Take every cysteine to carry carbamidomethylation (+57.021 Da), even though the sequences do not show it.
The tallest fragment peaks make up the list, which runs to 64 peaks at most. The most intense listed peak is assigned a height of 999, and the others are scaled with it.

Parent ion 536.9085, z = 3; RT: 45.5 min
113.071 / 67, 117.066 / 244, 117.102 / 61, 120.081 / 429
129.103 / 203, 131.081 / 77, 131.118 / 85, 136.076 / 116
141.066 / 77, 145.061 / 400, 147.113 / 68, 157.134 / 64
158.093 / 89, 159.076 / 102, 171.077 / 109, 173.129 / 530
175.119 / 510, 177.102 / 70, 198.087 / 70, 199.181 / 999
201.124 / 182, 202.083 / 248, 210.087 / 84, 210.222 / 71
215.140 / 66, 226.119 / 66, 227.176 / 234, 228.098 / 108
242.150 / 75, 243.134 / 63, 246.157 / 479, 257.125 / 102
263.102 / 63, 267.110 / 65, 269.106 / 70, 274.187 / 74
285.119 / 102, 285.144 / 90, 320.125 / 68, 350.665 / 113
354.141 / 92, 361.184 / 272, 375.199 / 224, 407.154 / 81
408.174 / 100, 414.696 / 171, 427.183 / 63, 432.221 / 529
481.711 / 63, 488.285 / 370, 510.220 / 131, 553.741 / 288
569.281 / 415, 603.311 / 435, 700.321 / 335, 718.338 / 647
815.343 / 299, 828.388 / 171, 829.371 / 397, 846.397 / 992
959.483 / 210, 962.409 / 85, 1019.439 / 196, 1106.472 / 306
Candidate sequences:
- SGGTSLSGFDMHAGER 99%
Molecular formula: C65H101N21O25S | Theoretical neutral mass: 1607.6998 Da | Mass error: +2.4 ppm | Explained intensity: 39% | Protein: Uncharacterized protein (BN1205_073090, B9PKF2) | Organism: Toxoplasma gondii
Peak labels: 117.066 = a2, 120.081 = F immonium, 145.061 = b2, 158.093 = y1-NH3, 175.119 = y1, 202.083 = b3, 285.119 = b4-H2O, 285.144 = y5++, 320.125 = internal GFD, 350.665 = y6++, 361.184 = y3, 407.154 = internal SGFD, 408.174 = y7++, 432.221 = y4, 481.711 = y8++, 510.220 = y9++, 553.741 = y10++, 569.281 = y5, 700.321 = y6, 815.343 = y7, 962.409 = y8, 1019.439 = y9, 1106.472 = y10
Apparently also in the isolation window: LLQDDLEAR [z=2] - 227.176 = b2, 246.157 = y2, 375.199 = y3, 488.285 = y4, 603.311 = y5, 718.338 = y6, 846.397 = y7, 959.483 = y8

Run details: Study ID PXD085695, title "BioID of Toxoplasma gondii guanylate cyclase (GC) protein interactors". The specimen is from Toxoplasma gondii RH. The study looks for proteins that interact with the Toxoplasma gondii guanylate cyclase (GC) complex using BioID proximity labeling. Tachyzoites expressing endogenously tagged GC-BirA-3HA and parental untagged tachyzoites were labeled with biotin, and biotinylated proteins were captured on streptavidin beads and identified by LC-MS/MS, with two biological replicates per line. The sample: strain: RH; material: tachyzoites (purified from human foreskin fibroblasts); treatment: biotin 160 µM; time: 18 h; medium: D10 medium on human foreskin fibroblasts; extract: streptavidin pull-down of biotinylated proteins, on-bead trypsin digest. The protease used was trypsin. MS used: Q Exactive.